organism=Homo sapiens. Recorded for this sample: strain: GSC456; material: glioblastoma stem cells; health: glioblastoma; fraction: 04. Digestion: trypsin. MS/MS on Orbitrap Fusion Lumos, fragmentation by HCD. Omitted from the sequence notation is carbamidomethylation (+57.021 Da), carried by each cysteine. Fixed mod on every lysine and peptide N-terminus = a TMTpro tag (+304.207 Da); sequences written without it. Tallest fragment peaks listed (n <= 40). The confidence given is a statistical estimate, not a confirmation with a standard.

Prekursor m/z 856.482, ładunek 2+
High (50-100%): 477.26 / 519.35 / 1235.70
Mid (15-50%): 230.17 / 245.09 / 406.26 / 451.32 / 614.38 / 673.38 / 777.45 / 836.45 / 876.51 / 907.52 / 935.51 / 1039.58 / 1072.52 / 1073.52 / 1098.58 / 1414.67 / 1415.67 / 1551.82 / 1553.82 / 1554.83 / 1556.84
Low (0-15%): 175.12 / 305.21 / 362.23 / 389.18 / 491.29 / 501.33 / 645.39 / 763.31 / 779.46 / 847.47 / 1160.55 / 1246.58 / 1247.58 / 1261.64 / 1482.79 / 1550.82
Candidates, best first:
  GDPVYVYYK | 99%
Chemical formula: C70[13C]14H124N12[15N]4O21 | Matched intensity: 55% | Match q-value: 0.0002 | Residues the ladder does not order: P3-V4
Ion assignments: {"b2": 477.26, "y7": 1235.70, "y3": 777.45, "b5": 836.45, "y1": 451.32, "b6": 935.51, "a6": 907.52, "y2": 614.38, "b4": 673.38, "y5": 1039.58, "y4": 876.51, "b7": 1098.58, "intact tag": 305.21, "b8": 1261.64, "a4": 645.39, "b1": 362.23, "precursor-H2O++": 847.47}